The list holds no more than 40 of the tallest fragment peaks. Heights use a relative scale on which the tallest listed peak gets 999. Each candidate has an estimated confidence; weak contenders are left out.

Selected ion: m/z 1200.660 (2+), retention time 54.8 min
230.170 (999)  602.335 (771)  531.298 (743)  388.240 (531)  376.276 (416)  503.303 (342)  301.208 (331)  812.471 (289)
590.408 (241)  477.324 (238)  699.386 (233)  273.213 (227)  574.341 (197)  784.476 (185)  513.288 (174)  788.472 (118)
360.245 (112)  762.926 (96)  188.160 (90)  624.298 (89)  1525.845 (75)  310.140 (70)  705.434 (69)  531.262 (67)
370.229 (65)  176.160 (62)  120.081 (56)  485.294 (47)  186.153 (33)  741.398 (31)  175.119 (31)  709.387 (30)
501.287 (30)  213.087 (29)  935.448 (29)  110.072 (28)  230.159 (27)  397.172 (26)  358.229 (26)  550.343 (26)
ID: [+229.1629]-ASE[+14.0157]APLPPDSLNIM[+15.9949]DITK[+229.1629] (75%); else [+229.1629]-ASE[+14.0157]APLP[+15.9949]PDSLNIMDITK[+229.1629] (5%); else [+229.1629]-ASE[+14.0157]APLPP[+15.9949]DSLNIMDITK[+229.1629] (5%)
Same sequence; the site is what is uncertain.
What each peak is (first sequence): y1 (376.276), y2 (477.324), y3 (590.408), y4 (705.434), b1 (301.208), b2 (388.240), b3 (531.298), b4 (602.335), b5 (699.386), b6 (812.471), y5-CH4SO (788.472), b2-H2O (370.229), b3-H2O (513.288), a1 (273.213), a2 (360.245), a3 (503.303), a4 (574.341), a6 (784.476), PD internal (213.087), PPD internal (310.140), PPDS internal (397.172), PPDSLN internal (624.298), cleaved tag (230.170)

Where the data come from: Sample species: Mus musculus. Conditions of this sample: strain: C57BL/6 background; material: tibialis anterior muscle; health: mixed: healthy and Duchenne muscular dystrophy models; time: 80 weeks of age; multiplexed genotypes: wild type, mdx, mdx52 (3 mice each); fraction: IEF fraction 29. Digestion enzyme: trypsin. Measured on Q Exactive (HCD).